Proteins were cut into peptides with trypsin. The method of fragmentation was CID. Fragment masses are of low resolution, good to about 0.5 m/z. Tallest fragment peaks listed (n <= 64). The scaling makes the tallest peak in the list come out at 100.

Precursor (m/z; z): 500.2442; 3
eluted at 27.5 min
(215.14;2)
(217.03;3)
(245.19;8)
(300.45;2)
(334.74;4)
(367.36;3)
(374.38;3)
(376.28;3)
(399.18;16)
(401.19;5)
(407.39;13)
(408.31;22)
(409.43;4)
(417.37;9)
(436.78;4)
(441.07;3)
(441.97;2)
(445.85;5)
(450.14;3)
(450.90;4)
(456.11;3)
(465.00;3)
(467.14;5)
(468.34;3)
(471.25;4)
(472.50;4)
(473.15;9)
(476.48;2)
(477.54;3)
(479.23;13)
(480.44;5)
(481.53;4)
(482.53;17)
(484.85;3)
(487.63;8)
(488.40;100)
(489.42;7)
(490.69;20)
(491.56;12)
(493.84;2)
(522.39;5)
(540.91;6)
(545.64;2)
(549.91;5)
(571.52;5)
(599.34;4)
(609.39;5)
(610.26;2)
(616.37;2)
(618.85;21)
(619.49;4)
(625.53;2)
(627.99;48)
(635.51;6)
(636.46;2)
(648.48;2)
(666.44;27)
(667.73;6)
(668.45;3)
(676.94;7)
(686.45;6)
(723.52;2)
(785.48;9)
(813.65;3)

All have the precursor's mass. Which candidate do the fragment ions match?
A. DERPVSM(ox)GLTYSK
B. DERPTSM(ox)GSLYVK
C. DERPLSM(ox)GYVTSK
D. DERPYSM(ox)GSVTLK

B = DERPTSM(ox)GSLYVK.

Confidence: very high
Ions assigned:
m/z 245.19: b2
m/z 401.19: b3
m/z 407.39: y7++
m/z 408.31: b7-H2O++
m/z 417.37: b7++
m/z 522.39: y4
m/z 599.34: b5
m/z 609.39: y5
m/z 610.26: y5 13C
m/z 627.99: y11++
m/z 666.44: y6
m/z 686.45: b6